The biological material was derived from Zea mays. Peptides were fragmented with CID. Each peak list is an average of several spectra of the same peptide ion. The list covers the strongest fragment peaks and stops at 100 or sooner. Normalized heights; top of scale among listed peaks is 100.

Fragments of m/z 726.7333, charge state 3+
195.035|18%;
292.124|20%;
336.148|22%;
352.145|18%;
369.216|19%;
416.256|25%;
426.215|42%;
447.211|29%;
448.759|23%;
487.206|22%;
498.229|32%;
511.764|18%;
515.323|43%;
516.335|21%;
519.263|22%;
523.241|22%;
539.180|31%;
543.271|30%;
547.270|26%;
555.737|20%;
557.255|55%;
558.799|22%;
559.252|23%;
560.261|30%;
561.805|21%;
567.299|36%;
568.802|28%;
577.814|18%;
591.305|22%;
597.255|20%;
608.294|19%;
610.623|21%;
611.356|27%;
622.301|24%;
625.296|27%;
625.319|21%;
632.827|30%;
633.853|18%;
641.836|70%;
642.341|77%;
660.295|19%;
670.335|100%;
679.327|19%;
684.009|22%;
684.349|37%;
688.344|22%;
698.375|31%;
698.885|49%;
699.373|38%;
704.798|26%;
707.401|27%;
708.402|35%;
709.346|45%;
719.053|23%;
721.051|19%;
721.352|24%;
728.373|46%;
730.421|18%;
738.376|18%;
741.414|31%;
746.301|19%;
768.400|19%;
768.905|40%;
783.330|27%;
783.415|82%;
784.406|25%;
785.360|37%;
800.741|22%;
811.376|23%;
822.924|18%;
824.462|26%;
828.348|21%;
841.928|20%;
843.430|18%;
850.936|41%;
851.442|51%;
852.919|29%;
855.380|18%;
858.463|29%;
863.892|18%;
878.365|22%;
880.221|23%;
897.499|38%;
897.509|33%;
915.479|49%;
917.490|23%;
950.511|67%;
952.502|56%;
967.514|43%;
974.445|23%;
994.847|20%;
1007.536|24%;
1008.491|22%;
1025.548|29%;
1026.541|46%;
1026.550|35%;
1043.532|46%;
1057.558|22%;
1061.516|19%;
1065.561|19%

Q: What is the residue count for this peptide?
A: It has 18 residues.

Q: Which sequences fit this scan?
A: KFVVHNVSELELLLMHNR (confidence 0.99)

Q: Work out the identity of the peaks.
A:
y3+ 426.22
y4+ 557.26
y5+ 670.34
y6+ 783.42
y7++ 448.76
y8+ 1025.55
y13++ 784.41
y14++ 852.92
b5+ 611.36
b7+ 824.46
b11++ 641.84
b12++ 698.38
y8-H2O+ 1007.54
y10-H2O++ 625.32
b6-H2O+ 707.40
b9-H2O++ 511.76
b10-NH3++ 568.80
b11-H2O++ 632.83
precursor-NH3+++ 721.05
b11++ isotope 642.34
b12++ isotope 698.89
y8+ isotope 1026.55